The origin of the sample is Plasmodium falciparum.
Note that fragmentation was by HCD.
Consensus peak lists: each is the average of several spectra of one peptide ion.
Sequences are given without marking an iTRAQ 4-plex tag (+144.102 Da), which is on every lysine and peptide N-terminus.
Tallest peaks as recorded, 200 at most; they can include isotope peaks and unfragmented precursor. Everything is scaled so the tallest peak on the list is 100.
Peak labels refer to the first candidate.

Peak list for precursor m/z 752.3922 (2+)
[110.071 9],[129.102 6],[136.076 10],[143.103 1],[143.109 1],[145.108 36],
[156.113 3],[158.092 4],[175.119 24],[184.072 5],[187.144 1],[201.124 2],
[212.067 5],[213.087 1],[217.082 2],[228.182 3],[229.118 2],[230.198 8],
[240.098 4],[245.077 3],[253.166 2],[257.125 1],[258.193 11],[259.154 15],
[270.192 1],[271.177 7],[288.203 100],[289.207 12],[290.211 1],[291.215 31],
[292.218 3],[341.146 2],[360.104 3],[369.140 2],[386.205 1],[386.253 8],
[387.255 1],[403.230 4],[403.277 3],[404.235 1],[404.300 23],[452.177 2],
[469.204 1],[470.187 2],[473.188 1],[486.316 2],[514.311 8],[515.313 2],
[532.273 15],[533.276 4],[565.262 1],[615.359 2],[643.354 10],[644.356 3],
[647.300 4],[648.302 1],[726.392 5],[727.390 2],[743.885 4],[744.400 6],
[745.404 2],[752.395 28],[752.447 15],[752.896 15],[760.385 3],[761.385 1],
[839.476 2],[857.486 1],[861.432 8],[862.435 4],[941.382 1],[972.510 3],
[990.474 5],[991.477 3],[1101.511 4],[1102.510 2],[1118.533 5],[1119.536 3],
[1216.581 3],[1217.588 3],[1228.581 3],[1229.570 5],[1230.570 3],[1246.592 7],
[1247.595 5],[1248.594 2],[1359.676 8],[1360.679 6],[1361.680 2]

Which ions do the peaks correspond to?
175.119	y1
288.203	y2
403.230	y3
532.273	y4
647.300	y5
760.385	y6
861.432	y7
990.474	y8
1118.533	y9
1246.592	y10
258.193	b1
386.253	b2
514.311	b3
643.354	b4
744.400	b5
857.486	b6
972.510	b7
1216.581	b9
158.092	y1-17
270.192	y2-18
271.177	y2-17
386.205	y3-17
1101.511	y9-17
1228.581	y10-18
1229.570	y10-17
726.392	b5-18
839.476	b6-18
230.198	a1
486.316	a3
615.359	a4
743.885	prec-17^2
752.395	prec^2
201.124	int(ID-28)
217.082	int(DE-28)
229.118	int(ID)
245.077	int(DE)
257.125	int(QQ)
360.104	int(DED)
473.188	int(IDED)
145.108	tag ion
289.207	y2 iso1
290.211	y2 iso2
387.255	b2 iso1
404.235	y3 iso1
515.313	b3 iso1
533.276	y4 iso1
644.356	b4 iso1
648.302	y5 iso1
727.390	b5-18 iso1
745.404	b5 iso1
752.896	prec^2 iso1
761.385	y6 iso1
862.435	y7 iso1
991.477	y8 iso1
1102.510	y9-17 iso1
1119.536	y9 iso1
1217.588	b9 iso1
1230.570	y10-17 iso1
1247.595	y10 iso1
1248.594	y10 iso2

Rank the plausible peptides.
#1 IQQETIDEDIR (confidence 0.99)